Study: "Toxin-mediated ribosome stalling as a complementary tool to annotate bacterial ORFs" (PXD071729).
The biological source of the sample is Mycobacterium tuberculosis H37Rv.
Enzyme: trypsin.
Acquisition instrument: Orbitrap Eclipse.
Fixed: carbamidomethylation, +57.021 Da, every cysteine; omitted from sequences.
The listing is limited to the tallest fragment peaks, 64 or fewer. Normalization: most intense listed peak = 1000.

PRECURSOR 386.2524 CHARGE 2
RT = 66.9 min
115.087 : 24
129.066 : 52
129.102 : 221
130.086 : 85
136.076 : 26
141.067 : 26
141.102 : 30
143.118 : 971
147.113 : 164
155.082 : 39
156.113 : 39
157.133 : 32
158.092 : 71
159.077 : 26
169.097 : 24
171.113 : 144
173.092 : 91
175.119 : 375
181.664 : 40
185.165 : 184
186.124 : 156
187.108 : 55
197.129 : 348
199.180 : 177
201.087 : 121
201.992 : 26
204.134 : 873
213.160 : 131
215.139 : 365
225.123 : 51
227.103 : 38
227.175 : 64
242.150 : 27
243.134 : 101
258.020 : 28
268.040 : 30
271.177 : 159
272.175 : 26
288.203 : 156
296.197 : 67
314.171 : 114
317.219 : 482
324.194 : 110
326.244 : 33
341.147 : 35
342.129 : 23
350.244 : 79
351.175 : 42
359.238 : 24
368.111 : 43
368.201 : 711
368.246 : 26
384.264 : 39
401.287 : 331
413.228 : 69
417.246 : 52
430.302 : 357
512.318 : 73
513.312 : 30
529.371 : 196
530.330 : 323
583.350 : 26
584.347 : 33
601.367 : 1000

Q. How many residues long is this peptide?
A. 7 residues in total.

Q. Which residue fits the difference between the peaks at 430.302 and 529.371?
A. The separation is 99.069, consistent with valine (V) at residue mass 99.068.

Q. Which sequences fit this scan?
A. ELVLIGK
Confidence: 98%

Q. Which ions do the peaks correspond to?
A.
204.134 y2
317.219 y3
215.139 a2
430.302 y4
129.102 y1-H2O
529.371 y5
147.113 y1
186.124 y2-H2O
324.194 b3-H2O
243.134 b2
130.086 y1-NH3
187.108 y2-NH3
225.123 b2-H2O
326.244 internal-LVL
Likely also present: GLAEIIR (2+), giving b2 171.113, y1 175.119, b3 242.150, y2 288.203, y3 401.287, y4 530.330, y5 601.367